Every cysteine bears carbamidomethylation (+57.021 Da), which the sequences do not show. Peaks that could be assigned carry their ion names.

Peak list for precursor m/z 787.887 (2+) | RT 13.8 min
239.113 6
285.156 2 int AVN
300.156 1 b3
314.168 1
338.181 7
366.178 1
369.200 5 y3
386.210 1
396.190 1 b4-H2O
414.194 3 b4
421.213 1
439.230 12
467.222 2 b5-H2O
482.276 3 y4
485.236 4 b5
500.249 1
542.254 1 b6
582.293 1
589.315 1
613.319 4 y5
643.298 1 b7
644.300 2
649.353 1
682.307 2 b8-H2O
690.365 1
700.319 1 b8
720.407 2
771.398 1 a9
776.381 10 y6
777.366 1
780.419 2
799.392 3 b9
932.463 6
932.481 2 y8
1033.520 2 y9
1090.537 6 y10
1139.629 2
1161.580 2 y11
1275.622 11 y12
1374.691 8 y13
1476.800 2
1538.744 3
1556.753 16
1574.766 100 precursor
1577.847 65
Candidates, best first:
#1 EAVNAGTGVYMLHGR	very high, 99%
Mods: none; Calculated monoisotopic mass: 1573.7671 Da; Matched intensity: 56%; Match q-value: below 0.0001; Protein: Glutamate 5-kinase (proB, B2UNZ7); Protein positions: 214-228; Species: Akkermansia muciniphila; Measured neutral mass: 1573.759 Da

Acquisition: In terms of species, the sample is from Akkermansia muciniphila ATCC BAA-835. Sample details: strain: ATCC BAA-835; treatment: monoculture; medium: BHI base medium; material: cell pellet; time: 24 h. Enzyme: trypsin. MS/MS acquired on timsTOF Pro.